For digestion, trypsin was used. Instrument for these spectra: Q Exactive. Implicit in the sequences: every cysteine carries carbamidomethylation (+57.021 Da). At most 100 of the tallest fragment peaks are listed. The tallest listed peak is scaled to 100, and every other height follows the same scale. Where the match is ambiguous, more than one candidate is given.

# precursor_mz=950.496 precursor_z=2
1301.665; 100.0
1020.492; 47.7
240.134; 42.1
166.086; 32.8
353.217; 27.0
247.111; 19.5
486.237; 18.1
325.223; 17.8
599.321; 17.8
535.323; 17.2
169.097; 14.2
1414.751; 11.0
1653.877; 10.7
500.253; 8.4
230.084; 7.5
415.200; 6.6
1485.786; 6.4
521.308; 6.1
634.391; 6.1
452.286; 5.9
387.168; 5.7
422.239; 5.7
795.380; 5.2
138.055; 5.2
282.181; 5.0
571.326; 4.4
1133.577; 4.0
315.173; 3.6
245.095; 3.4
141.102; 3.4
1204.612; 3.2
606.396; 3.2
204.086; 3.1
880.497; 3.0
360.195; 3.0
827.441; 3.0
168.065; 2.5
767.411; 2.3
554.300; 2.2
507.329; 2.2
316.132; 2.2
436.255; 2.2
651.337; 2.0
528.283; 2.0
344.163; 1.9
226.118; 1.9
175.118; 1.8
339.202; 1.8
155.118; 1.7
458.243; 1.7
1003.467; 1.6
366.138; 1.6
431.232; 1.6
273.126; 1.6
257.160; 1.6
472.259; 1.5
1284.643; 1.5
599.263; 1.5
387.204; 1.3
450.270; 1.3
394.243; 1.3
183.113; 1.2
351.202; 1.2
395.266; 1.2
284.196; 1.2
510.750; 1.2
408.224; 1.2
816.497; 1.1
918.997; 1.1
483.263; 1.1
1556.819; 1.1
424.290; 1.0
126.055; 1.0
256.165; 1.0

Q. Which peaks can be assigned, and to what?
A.
* 175.118 = y1
* 599.263 = y4
* 795.380 = y6
* 1020.492 = y8
* 510.750 = y8(2+)
* 1133.577 = y9
* 1204.612 = y10
* 1301.665 = y11
* 651.337 = y11(2+)
* 1414.751 = y12
* 1485.786 = y13
* 1556.819 = y14
* 1653.877 = y15
* 827.441 = y15(2+)
* 247.111 = b2
* 344.163 = b3
* 415.200 = b4
* 486.237 = b5
* 599.321 = b6
* 767.411 = b8
* 880.497 = b9
* 1003.467 = y8-17
* 1284.643 = y11-17
* 183.113 = b2-64
* 351.202 = b4-64
* 422.239 = b5-64
* 535.323 = b6-64
* 816.497 = b9-64
* 387.204 = a4
* 458.243 = a5
* 571.326 = a6
* 141.102 = int PA-28
* 169.097 = int PA
* 226.118 = int PQ
* 240.134 = int PAA
* 245.095 = int M[Oxidation]P
* 256.165 = int AAL
* 282.181 = int ALP
* 316.132 = int M[Oxidation]PA
* 339.202 = int IPQ
* 353.217 = int PAAL
* 387.168 = int M[Oxidation]PAA
* 395.266 = int LPAI
* 436.255 = int IPQP
* 450.270 = int PAALP
* 521.308 = int PAALPA

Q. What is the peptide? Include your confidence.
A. VM[Oxidation]PAALPAIPQPVCTYR
Confidence: 99%
Alternative assignments: n/a

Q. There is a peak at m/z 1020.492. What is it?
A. The ion y8 gives the peak at m/z 1020.492; it corresponds to the last 8 residues (PQPVCTYR), charge 1+.

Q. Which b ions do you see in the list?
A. b2, b3, b4, b5, b6, b8 and b9.

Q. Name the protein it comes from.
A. Lutropin/choriogonadotropin subunit beta (LHB, P08751), residues 64 to 80.

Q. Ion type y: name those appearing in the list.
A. y1, y4, y6, y8, y9, y10, y11, y12, y13, y14 and y15.